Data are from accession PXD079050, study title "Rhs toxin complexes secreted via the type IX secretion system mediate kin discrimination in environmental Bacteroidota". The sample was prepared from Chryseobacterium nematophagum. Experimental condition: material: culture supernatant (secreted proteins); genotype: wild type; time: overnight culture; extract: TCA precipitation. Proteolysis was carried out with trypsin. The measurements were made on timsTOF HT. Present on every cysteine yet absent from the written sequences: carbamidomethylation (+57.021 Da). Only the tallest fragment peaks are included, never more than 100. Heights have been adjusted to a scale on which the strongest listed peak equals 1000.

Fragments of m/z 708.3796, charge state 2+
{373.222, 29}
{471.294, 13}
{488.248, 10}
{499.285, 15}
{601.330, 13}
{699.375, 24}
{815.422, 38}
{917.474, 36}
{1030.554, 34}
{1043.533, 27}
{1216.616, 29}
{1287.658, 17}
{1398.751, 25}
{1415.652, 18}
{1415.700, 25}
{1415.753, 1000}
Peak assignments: y3 at 373.222 | a5 at 471.294 | y4 at 488.248 | b5 at 499.285 | y5 at 601.330 | parent-H2O²⁺ at 699.375 | b8 at 815.422 | y8 at 917.474 | y9 at 1030.554 | b10 at 1043.533 | y11 at 1216.616 | y12 at 1287.658 | parent at 1415.753
Best hit: KAGEITSQLN[+0.9840]TPR
Assignment confidence: high
Lower-ranked matches: KAGEITSQIN[+0.9840]TPR, very low
Precursor mass error: +2.1 ppm; Explained intensity: 95%; Backbone bonds with an ion: 7 of 12; Residues whose order the peaks leave open: G3-E4, T6-Q8, T11-R13